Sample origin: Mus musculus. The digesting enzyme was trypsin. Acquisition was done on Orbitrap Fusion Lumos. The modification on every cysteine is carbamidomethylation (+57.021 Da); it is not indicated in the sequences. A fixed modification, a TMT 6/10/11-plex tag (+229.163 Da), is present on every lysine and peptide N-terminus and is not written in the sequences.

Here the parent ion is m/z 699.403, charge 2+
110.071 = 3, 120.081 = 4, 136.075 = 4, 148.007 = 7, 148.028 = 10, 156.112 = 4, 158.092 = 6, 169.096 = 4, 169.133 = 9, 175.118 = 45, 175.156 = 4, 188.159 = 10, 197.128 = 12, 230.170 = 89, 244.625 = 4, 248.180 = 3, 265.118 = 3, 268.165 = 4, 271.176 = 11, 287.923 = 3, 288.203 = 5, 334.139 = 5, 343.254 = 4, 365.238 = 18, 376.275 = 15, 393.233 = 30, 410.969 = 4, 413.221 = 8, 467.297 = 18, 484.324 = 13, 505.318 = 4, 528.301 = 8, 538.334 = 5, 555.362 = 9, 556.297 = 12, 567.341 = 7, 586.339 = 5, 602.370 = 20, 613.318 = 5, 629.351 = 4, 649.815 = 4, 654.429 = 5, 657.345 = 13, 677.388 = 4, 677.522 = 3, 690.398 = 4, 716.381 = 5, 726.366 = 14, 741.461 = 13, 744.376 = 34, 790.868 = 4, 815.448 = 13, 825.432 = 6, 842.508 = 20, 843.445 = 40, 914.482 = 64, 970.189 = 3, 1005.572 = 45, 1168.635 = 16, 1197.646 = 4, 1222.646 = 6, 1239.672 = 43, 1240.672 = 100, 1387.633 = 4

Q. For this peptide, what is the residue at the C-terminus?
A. Residue: arginine (R).

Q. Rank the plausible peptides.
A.
#1 YYTSVAPVLR [0.99]

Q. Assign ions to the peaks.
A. 136.075 is imm Y | 158.092 is y1-NH3 | 169.096 is AP internal | 169.133 is PV-CO internal | 175.118 is y1 | 197.128 is PV internal | 230.170 is intact tag | 265.118 is YT internal | 268.165 is VAP internal | 271.176 is y2-NH3 | 288.203 is y2 | 365.238 is a1 | 393.233 is b1 | 467.297 is y4-NH3 | 484.324 is y4 | 528.301 is a2 | 538.334 is y5-NH3 | 555.362 is y5 | 556.297 is b2 | 629.351 is a3 | 654.429 is y6 | 657.345 is b3 | 690.398 is parent-H2O++ | 716.381 is a4 | 726.366 is b4-H2O | 741.461 is y7 | 744.376 is b4 | 815.448 is a5 | 825.432 is b5-H2O | 842.508 is y8 | 843.445 is b5 | 914.482 is b6 | 1005.572 is y9

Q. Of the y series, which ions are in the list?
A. y1, y2, y4, y5, y6, y7, y8 and y9.

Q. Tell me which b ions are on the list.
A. b1, b2, b3, b4, b5 and b6.

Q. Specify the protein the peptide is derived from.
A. Polypyrimidine tract-binding protein 1 (Ptbp1, P17225), residues 112 to 121.

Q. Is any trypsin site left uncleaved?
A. None were missed.